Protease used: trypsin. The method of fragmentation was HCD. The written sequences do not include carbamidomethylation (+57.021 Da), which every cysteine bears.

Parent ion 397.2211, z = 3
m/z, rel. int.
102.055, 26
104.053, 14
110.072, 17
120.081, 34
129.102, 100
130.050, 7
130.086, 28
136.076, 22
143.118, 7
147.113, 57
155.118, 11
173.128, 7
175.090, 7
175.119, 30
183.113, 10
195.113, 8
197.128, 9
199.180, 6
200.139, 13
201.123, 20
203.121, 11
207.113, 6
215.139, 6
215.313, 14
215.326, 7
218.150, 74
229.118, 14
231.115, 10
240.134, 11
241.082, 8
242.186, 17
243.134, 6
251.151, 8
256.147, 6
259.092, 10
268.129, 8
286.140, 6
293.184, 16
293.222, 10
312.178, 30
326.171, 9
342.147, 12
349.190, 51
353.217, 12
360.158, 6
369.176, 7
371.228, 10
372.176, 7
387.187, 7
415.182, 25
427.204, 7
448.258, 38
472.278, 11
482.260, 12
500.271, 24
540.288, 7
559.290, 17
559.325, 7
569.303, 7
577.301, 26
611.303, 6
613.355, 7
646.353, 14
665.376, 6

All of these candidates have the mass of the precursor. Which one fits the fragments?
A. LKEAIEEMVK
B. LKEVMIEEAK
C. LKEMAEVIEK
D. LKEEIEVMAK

(D)

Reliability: 99%
Peak annotations:
102.055 imm. E
104.053 imm. M
129.102 y1-H2O
130.086 y1-NH3
147.113 y1
200.139 y2-H2O
201.123 y2-NH3
218.150 y2
242.186 b2
342.147 internal EVM-H2O
349.190 y3
353.217 b3-H2O
360.158 internal EVM
369.176 internal KEE-H2O
371.228 b3
372.176 internal EEI
387.187 internal KEE
448.258 y4
472.278 a4
482.260 b4-H2O
500.271 b4
559.290 y5-H2O
577.301 y5
613.355 b5